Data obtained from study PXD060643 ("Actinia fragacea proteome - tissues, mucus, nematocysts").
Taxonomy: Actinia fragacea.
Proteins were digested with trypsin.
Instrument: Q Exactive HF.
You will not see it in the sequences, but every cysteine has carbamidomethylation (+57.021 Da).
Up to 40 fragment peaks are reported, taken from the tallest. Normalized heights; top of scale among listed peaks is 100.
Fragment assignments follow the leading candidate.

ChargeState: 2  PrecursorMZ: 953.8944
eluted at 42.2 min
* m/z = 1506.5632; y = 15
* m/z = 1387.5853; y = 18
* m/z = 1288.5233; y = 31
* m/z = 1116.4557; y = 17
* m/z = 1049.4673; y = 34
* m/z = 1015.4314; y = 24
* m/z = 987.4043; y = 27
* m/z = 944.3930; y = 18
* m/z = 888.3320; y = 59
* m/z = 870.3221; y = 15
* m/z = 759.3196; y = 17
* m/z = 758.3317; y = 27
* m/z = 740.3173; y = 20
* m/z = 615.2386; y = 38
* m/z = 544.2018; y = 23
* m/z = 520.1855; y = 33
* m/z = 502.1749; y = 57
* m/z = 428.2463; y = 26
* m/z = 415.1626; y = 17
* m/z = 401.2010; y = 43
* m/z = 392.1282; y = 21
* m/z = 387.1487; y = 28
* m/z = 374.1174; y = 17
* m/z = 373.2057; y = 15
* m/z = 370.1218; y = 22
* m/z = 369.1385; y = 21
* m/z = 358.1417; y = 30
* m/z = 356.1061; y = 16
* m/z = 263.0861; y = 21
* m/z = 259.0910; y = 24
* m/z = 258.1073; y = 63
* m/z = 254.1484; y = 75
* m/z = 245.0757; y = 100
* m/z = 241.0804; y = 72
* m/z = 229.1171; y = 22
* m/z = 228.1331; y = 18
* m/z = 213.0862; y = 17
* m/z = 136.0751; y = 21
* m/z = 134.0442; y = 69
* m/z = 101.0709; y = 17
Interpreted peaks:
imm Q 101.0709
y(1) 134.0442
internal VQ 228.1331
internal VE 229.1171
internal EE-H2O 241.0804
y(2)-H2O 245.0757
b(3)-H2O 254.1484
internal QE 258.1073
internal EE 259.0910
y(2) 263.0861
internal EPM 358.1417
internal QEE-H2O 369.1385
a(4) 373.2057
y(3)-H2O 374.1174
internal QEE 387.1487
y(3) 392.1282
b(4) 401.2010
internal PMEG 415.1626
y(4)-H2O 502.1749
y(4) 520.1855
internal PMEGE 544.2018
internal PMEGEA 615.2386
b(7)-H2O 740.3173
b(7) 758.3317
b(9) 944.3930
b(10) 1015.4314
b(13) 1288.5233
b(14) 1387.5853
y(14) 1506.5632
Proposed peptide: ATVEPMEGEASADVQEED, probability 99%
Chemical formula: C76H119N19O36S
Error: -2.3 ppm
Explained intensity: 78%
Backbone bonds with an ion: 9 of 17
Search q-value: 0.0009
From protein: Myosin-10-like (LOC116307794, A0A6P8J216)
Residues: 1944-1961
Measured neutral mass: 1905.774 Da